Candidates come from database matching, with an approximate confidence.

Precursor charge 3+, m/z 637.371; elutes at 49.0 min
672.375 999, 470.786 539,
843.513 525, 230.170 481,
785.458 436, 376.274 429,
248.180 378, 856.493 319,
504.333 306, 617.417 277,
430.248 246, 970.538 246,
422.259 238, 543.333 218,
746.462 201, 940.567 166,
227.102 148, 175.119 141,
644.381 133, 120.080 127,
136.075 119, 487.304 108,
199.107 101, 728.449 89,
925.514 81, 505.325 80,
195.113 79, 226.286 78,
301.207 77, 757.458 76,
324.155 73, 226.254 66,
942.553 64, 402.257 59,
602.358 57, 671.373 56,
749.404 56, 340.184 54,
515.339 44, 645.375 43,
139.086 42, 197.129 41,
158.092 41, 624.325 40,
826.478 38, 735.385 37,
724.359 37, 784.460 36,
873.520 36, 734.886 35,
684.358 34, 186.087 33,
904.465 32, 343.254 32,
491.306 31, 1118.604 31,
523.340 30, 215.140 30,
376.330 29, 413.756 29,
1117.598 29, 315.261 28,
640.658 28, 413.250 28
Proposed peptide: [+229.1629]-AELEIANPPELQK[+229.1629]
Confidence: confident, 99%
Elemental formula: C80[13C]8H146N18[15N]2O26
Calculated monoisotopic mass: 1909.0926 Da
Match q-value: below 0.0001
Protein: Lysine-specific demethylase 3A (KDM3A, Q9Y4C1)
Location: 426-438
Protein's organism: Homo sapiens
Precursor neutral mass: 1909.091 Da
Order not fixed by the main ion series: none
Interpreted peaks: 376.274 y1; 504.333 y2; 617.417 y3; 746.462 y4; 843.513 y5; 422.259 y5^2; 940.567 y6; 470.786 y6^2; 301.207 b1; 430.248 b2; 543.333 b3; 672.375 b4; 785.458 b5; 856.493 b6; 970.538 b7; 487.304 y2-NH3; 728.449 y4-H2O; 826.478 y5-NH3; 413.250 y5-H2O^2; 402.257 a2; 515.339 a3; 644.381 a4; 158.092 AN-CO internal; 186.087 AN internal; 195.113 PP internal; 199.107 PE-CO internal; 227.102 PE internal; 324.155 PPE internal; 340.184 PEL internal; 230.170 cleaved tag

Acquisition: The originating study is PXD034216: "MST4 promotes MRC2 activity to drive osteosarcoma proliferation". The sample under study is from Homo sapiens. Conditions of this sample: strain: SaOS-2; material: osteosarcoma cells; tmt mix: MST4 overexpression and empty vector control, three replicates each. Enzymatic digestion was performed using trypsin. Spectra were acquired by HCD fragmentation; the instrument was Orbitrap Fusion.